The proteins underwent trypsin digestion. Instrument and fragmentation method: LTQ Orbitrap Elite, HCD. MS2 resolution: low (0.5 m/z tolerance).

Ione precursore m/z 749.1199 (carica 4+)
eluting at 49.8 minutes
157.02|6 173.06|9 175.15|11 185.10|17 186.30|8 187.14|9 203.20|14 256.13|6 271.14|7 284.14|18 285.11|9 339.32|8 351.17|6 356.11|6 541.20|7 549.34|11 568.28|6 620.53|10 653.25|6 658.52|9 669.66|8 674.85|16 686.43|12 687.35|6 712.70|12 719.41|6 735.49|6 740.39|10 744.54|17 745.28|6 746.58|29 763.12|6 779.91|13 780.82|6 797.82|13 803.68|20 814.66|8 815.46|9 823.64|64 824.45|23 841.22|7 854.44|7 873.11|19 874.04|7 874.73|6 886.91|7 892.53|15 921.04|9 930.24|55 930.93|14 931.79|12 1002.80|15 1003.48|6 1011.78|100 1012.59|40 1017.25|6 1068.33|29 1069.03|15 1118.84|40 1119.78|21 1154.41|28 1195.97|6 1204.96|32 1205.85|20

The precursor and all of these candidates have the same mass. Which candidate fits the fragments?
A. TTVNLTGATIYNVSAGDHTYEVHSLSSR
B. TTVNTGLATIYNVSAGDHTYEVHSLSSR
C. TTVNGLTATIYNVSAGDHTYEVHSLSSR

C

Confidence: 99%
Fragment annotation: 157.02 y1-H2O; 175.15 y1 or a2; 185.10 b2-H2O; 203.20 b2; 284.14 b3-H2O; 549.34 y5; 620.53 y17+++; 658.52 y11++; 674.85 y18+++ or b13++; 686.43 y6; 712.70 y19+++; 779.91 y14++; 803.68 y22+++; 823.64 y15++; 873.11 y16++; 921.04 y17-H2O++; 930.24 y17++; 1011.78 y18++; 1068.33 y19++; 1118.84 y20++; 1154.41 y21++ or b22++; 1204.96 y22++